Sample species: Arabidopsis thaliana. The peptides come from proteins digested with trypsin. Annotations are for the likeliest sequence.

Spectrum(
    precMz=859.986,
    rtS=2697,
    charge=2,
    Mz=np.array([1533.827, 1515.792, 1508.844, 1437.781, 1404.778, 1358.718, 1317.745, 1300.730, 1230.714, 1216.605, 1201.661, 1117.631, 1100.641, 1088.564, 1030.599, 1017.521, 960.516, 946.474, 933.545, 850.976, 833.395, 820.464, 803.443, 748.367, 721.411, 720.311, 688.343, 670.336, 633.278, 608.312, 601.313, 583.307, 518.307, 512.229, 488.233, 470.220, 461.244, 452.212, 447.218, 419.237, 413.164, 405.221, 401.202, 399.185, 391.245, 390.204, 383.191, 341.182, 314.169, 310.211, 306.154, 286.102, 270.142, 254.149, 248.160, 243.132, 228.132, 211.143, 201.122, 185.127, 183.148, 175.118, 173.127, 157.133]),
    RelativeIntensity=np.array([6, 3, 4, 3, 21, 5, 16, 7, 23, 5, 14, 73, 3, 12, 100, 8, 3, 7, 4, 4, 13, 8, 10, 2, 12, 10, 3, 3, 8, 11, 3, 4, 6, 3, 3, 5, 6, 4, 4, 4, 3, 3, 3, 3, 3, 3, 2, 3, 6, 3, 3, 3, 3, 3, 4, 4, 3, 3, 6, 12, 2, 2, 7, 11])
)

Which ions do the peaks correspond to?
183.148 is a2, 211.143 is b2, 248.160 is y2, 391.245 is a4, 419.237 is b4, 518.307 is b5, 601.313 is y5-H2O, 748.367 is y6, 803.443 is y14++, 850.976 is precursor-H2O++, 960.516 is y8, 1088.564 is y9, 1100.641 is b10, 1201.661 is y10, 1300.730 is y11, 1358.718 is b12, 1437.781 is y12, 1508.844 is y13

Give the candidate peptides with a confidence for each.
IPAHVLQVIEEELTK
How sure: 0.99
Looks chimeric with: ALESSLSPIVIFATNR (2+), giving 175.118 is y1, 185.127 is b2, 314.169 is b3, 390.204 is y3, 401.202 is b4, 461.244 is y4, 488.233 is b5, 608.312 is y5, 688.343 is b7, 820.464 is y7, 933.545 is y8, 1030.599 is y9, 1117.631 is y10, 1230.714 is y11, 1317.745 is y12, 1404.778 is y13, 1533.827 is y14